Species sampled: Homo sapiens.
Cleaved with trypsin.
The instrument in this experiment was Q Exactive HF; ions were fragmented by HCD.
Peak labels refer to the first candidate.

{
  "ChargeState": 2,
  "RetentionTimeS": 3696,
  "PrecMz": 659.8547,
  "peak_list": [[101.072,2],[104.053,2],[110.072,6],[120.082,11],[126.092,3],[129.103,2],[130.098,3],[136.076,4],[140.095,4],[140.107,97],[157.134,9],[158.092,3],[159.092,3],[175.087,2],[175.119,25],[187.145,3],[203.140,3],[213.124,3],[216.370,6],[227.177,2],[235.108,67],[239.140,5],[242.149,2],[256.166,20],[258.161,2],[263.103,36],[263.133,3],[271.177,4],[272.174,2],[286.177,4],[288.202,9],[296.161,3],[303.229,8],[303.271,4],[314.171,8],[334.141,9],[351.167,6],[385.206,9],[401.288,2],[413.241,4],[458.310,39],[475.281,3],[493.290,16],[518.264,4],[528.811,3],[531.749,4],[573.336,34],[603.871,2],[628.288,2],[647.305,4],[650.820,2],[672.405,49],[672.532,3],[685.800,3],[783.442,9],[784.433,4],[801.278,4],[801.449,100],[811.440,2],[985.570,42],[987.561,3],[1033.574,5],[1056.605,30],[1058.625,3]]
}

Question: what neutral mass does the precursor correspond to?
1317.695 Da. Working: subtract the proton mass 1.00728 from the m/z, then multiply by 2.

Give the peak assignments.
y1 +R = 175.12; y2 +L = 288.20; y3 +L = 401.29; y4 +G = 458.31; y5 +D = 573.34; y6 +V = 672.41; y7 +E = 801.45; y8 +K[Propionyl] = 985.57; y8 2+ = 493.29; y9 +A = 1056.61; y9 2+ = 528.81; b2 +DF = 263.10; b3 +A = 334.14; b4 +K[Propionyl] = 518.26; b5 +E = 647.31; y1-NH3 = 158.09; y2-NH3 = 271.18; y7-H2O = 783.44; a2 = 235.11; internal LL = 227.18; internal AK[Propionyl] = 256.17; internal K[Propionyl]E-CO = 286.18; internal K[Propionyl]E-H2O = 296.16; internal K[Propionyl]E = 314.17; internal AK[Propionyl]E = 385.21; internal K[Propionyl]EV = 413.24; imm(F) = 120.08

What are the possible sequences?
DFAK[Propionyl]EVDGLLR
How sure: fairly confident

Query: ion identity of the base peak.
m/z 801.449 is labelled y7, which refers to the last 7 residues (EVDGLLR), charge 1+.

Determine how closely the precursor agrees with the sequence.
The error is +1.5 ppm, given a calculated m/z of 659.8537.